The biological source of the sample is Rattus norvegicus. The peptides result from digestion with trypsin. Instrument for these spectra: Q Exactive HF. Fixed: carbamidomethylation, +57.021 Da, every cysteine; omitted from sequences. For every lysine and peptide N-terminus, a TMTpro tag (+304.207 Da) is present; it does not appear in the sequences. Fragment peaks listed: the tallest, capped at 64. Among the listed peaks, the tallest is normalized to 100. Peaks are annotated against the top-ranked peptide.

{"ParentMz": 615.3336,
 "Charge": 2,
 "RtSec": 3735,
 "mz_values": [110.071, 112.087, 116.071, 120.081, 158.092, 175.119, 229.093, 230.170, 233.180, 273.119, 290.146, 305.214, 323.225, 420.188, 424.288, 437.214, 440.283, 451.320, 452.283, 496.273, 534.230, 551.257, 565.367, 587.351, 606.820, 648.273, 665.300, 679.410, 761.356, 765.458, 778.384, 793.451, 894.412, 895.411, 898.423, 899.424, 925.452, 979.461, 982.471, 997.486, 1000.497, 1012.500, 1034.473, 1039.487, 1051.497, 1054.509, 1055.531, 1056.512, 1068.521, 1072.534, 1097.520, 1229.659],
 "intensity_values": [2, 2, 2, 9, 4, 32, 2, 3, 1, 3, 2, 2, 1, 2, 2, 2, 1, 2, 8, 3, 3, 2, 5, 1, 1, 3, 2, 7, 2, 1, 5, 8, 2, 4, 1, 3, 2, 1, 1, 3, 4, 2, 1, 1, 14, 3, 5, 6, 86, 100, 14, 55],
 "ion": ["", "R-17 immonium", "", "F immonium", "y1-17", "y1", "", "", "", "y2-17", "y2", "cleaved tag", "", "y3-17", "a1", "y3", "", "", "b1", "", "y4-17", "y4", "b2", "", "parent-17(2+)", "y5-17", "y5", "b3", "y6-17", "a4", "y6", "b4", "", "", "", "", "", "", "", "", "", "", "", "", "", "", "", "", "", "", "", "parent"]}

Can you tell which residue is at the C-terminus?
The residue is arginine (R).

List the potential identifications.
1. FLNNFDR, probability 99%

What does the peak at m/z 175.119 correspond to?
The signal at m/z 175.119 corresponds to y1, namely the last residue (R), charge 1+.